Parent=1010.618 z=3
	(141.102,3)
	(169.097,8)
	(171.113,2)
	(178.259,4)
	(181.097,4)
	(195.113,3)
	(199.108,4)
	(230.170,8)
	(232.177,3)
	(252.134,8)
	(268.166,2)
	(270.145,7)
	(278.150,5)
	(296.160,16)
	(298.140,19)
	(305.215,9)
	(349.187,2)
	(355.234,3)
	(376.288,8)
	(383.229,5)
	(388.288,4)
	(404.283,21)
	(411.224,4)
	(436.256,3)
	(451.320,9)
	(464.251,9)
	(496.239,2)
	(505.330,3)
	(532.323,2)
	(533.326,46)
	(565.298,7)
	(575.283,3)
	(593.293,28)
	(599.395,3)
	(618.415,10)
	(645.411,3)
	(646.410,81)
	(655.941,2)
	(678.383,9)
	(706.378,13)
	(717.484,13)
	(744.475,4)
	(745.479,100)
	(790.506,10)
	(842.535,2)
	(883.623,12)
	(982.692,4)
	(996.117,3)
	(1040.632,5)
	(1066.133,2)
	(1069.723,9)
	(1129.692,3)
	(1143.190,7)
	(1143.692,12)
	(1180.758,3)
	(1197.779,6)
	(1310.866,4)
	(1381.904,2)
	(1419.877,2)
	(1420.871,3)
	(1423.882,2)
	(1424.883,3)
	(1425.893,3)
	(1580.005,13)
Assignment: [TMTpro]-VELVPPTPAEIPTAIQSVK[TMTpro]K[TMTpro]
Est. probability: 0.99
Mods: a TMTpro tag on the N-terminus, a TMTpro tag on K19 and a TMTpro tag on K20 | Molecular formula: C121[13C]21H240N26[15N]6O38 | Protein match: ATP synthase F(0) complex subunit g, mitochondrial (Atp5mg, Q9CPQ8) | Measured neutral mass: 3028.832 Da | Order taken from the database: P6-T7, P8-I11, P12-T13
Annotated peaks:
  141.102 internal PA-CO
  169.097 internal PA
  171.113 internal PT-CO
  181.097 internal PT-H2O
  195.113 internal PP
  199.108 internal PT
  252.134 internal TPA-H2O
  270.145 internal TPA
  278.150 internal PPT-H2O
  296.160 internal PPT
  298.140 internal PAE
  305.215 tag ion
  376.288 a(1)
  383.229 internal IPTA
  404.283 b(1)
  411.224 internal PAEI
  451.320 y(1)
  464.251 internal PPTPA
  496.239 internal PTPAE
  505.330 a(2)
  533.326 b(2)
  593.293 internal PPTPAE
  599.395 y(5)^2
  618.415 a(3)
  646.410 b(3)
  655.941 y(6)^2
  717.484 a(4)
  745.479 b(4)
  790.506 y(9)^2
  842.535 b(5)
  883.623 y(2)
  982.692 y(3)
  1040.632 b(7)
  1069.723 y(4)
  1143.190 y(16)^2
  1143.692 y(16)^2 M+1
  1180.758 y(5)-NH3
  1197.779 y(5)
  1310.866 y(6)
  1381.904 y(7)
  1580.005 y(9)

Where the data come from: Species sampled: Mus musculus. The sample: material: heart. Cleavage enzyme: trypsin. Tandem mass spectra were obtained on Orbitrap Fusion Lumos by means of HCD fragmentation.